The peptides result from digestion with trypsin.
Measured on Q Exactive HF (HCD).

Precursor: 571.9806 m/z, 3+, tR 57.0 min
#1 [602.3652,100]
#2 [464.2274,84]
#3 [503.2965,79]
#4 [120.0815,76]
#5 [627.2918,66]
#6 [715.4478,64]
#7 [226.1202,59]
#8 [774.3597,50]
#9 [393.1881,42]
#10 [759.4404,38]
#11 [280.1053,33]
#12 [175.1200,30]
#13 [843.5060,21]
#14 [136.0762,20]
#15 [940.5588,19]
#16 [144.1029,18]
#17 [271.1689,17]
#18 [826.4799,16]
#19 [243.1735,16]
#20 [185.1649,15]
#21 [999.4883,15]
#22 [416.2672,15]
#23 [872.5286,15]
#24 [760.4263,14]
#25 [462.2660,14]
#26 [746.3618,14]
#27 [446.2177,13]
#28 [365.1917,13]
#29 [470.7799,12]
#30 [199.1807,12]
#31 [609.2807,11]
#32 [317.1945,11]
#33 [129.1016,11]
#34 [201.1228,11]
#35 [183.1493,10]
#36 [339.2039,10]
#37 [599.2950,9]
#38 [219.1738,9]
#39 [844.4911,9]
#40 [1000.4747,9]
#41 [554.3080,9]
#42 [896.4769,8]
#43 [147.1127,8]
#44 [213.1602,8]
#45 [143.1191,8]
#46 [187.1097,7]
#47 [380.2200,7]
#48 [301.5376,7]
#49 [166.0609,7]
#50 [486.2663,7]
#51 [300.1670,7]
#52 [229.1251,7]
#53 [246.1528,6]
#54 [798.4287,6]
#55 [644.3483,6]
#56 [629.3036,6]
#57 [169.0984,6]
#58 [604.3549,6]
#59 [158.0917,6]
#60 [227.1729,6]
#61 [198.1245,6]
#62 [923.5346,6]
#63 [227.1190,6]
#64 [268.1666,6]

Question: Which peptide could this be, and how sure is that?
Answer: [+27.9949]-HNIAYFPQIVSVAAR, 90%

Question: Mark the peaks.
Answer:
120.0815: imm F
136.0762: imm Y
158.0917: y1-NH3+
166.0609: b1+
169.0984: internal VS-H2O
175.1200: y1+
185.1649: internal IV-CO
187.1097: internal VS
198.1245: internal PQ-CO
213.1602: internal IV
226.1202: internal PQ
280.1053: b2+
300.1670: y3-NH3+
317.1945: y3+
339.2039: internal PQI
365.1917: a3+
393.1881: b3+
416.2672: y4+
446.2177: b4-H2O+
462.2660: y9-NH3++
464.2274: b4+
470.7799: y9++
486.2663: y5-NH3+
503.2965: y5+
599.2950: a5+
602.3652: y6+
609.2807: b5-H2O+
627.2918: b5+
715.4478: y7+
746.3618: a6+
774.3597: b6+
826.4799: y8-NH3+
843.5060: y8+
923.5346: y9-NH3+
940.5588: y9+